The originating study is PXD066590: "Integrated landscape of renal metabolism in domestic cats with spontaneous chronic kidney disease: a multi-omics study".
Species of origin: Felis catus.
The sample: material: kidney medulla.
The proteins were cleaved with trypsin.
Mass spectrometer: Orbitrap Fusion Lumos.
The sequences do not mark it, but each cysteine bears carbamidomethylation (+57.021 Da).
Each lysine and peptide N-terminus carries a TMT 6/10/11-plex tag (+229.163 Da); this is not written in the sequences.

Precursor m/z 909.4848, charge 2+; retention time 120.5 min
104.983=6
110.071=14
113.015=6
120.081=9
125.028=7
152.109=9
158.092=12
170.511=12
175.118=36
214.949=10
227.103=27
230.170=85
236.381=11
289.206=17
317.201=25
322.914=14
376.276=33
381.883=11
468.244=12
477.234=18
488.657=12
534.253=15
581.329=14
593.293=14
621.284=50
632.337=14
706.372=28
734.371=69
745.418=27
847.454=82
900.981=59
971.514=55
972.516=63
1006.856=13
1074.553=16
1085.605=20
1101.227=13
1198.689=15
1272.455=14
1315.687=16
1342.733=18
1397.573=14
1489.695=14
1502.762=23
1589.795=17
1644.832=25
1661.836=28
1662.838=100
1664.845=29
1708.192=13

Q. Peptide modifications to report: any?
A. No, there is none to report.

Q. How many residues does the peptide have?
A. 14 residues long.

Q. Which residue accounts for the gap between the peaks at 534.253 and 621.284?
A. Subtraction gives 87.031, which matches the residue mass of serine (S) (87.032).

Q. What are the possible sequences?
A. SCGSLLPELQLSER (confidence 99%)

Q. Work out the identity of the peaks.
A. 158.092 is y(1)-NH3; 175.118 is y(1); 230.170 is cleaved tag; 289.206 is a(1); 317.201 is b(1); 468.244 is int. PELQ; 477.234 is b(2); 534.253 is b(3); 581.329 is int. PELQL; 593.293 is a(4); 621.284 is b(4); 632.337 is y(5); 706.372 is a(5); 734.371 is b(5); 745.418 is y(6); 847.454 is b(6); 971.514 is y(8); 972.516 is y(8) isotope